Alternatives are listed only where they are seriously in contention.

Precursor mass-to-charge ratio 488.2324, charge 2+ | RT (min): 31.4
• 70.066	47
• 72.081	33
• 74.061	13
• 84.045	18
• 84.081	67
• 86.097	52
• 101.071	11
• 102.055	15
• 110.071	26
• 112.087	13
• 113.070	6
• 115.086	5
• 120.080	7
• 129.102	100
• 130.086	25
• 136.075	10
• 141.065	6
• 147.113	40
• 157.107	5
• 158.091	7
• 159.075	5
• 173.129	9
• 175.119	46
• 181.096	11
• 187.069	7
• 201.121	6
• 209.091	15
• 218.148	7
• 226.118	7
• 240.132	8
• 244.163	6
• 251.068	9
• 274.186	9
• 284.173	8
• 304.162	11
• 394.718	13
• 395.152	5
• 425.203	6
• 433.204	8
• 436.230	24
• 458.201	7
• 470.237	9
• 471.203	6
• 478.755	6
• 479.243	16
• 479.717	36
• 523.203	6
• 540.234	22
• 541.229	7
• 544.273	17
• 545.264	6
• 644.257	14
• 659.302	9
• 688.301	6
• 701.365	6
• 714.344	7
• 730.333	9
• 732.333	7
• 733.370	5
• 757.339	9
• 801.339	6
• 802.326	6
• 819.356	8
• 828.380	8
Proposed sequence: RMHDFNR
How sure: highly likely
Also possible: none
Modifications: none; Share of listed intensity explained: 23%; Bond coverage: 4 of 6; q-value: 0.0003; Measured neutral mass: 974.450 Da; Residues whose order the peaks leave open: M2-H3, F5-N6
Peaks accounted for: [(175.119, "y1"), (436.230, "y3"), (819.356, "y6"), (425.203, "b3"), (540.234, "b4"), (801.339, "b6"), (157.107, "y1-H2O"), (158.091, "y1-NH3"), (802.326, "y6-NH3"), (523.203, "b4-NH3"), (479.717, "parent-NH3++"), (110.071, "imm H"), (112.087, "imm R-NH3"), (120.080, "imm F")]

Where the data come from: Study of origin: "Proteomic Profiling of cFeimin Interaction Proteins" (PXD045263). The sample under study is from Homo sapiens. Sample details: strain: HSkMC; material: skeletal muscle cells; genotype: overexpression of Flag-tagged cFeimin; treatment: adenoviral infection; bait Flag-cFeimin; time: 48 h differentiation; extract: anti-Flag (DYKDDDK) agarose pull-down; fraction: gel region 75-150 kDa. The sample was digested using trypsin. MS instrument: Orbitrap Fusion | fragmentation: HCD.